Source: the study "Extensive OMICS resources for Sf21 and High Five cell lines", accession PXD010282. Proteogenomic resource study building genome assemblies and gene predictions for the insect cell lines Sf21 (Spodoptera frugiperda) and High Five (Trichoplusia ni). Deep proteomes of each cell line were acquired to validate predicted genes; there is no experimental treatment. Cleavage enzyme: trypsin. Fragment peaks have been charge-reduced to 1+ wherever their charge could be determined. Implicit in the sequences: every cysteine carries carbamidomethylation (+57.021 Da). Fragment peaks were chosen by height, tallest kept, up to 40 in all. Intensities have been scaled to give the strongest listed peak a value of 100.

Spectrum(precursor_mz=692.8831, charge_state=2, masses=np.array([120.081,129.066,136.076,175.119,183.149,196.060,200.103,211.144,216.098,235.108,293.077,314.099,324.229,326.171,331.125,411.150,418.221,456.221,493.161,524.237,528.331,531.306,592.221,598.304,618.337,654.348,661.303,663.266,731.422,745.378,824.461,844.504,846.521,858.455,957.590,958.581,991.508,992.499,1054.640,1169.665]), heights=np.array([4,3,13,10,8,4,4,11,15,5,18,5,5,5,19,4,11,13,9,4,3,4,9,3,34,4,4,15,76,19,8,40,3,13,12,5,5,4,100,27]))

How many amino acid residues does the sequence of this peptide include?
12 residues in total.

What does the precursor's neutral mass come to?
1383.752 Da = 2 × (m/z − 1.00728).

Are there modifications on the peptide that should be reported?
No, nothing to report.

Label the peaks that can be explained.
y1 +R (175.119), y3 +GW (418.221), y4 +L (531.306), y5 +S (618.337), y6 +I (731.422), y7 +I (844.504), y8 +L (957.590), y9 +P (1054.640), y10 +D (1169.665), b2 +TN (216.098), b3 +D (331.125), b6 +PLI (654.348), b3-NH3 (314.099), b4-NH3 (411.150), b5-NH3 (524.237), internal-PL-CO (183.149), internal-PL (211.144), internal-PLI (324.229), internal-DPL (326.171)

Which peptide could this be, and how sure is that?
{"TNDPLIISLGWR": "99%"}

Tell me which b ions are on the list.
b2, b3 and b6.

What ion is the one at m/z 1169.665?
The peak at m/z 1169.665 is assigned to y10, which represents the last 10 residues (DPLIISLGWR), charge 1+.

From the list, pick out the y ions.
y1, y3, y4, y5, y6, y7, y8, y9 and y10.